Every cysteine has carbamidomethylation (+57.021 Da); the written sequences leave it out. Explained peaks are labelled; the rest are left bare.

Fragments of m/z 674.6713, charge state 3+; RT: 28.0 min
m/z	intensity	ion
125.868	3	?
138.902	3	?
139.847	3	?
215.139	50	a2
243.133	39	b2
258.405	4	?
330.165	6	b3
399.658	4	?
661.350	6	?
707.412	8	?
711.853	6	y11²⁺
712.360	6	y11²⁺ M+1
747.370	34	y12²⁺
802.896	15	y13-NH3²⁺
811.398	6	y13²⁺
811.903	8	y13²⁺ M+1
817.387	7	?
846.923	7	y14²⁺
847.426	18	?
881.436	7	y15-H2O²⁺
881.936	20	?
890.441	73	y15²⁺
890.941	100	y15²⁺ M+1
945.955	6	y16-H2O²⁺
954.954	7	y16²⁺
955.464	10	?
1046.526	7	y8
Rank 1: LESAQATFQAHRDKYEK
Conf.: 0.90
Alternatives: -
Mods: none | Backbone bonds with an ion: 7 of 16 | From protein: Arfaptin-2 (ARFIP2, P53365) | Observed mass: 2020.992 Da

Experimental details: The sample comes from Homo sapiens. Proteins were cut into peptides with trypsin. Fragmentation mode: HCD.